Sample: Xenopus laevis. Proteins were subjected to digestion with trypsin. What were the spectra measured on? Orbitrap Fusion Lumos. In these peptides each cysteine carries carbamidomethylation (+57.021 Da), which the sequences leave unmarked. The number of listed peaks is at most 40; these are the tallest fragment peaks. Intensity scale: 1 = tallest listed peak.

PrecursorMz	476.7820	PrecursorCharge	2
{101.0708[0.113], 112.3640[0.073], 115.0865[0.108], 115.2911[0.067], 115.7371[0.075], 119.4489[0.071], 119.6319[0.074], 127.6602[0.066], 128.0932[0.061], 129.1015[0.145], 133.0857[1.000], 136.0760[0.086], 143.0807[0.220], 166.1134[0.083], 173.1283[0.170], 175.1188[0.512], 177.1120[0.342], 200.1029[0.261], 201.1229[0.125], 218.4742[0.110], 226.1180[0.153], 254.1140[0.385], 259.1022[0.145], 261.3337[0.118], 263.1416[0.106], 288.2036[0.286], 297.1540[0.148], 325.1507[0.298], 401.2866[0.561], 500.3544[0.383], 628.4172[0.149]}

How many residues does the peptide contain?
The peptide has 9 residues.

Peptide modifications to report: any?
Reportable modification: yes; cyclisation to pyroglutamate on the N-terminus.

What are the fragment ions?
y1 = 175.1188 | y2 = 288.2036 | y3 = 401.2866 | y4 = 500.3544 | y5 = 628.4172 | b3 = 254.1140 | b4 = 325.1507 | a3 = 226.1180 | a4 = 297.1540 | int. AA-CO = 115.0865 | int. AA = 143.0807 | int. AQ = 200.1029 | Q immonium = 101.0708

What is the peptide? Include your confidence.
#1 [Gln->pyro-Glu]-QAAAQVILR | high, 99%

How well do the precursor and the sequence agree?
Since the calculated m/z is 476.7824, the error works out to -0.8 ppm.

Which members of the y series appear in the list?
y1, y2, y3, y4 and y5.

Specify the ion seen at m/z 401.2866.
The peak at m/z 401.2866 belongs to y3, i.e. the last 3 residues (ILR), charge 1+.

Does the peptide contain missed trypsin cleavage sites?
None.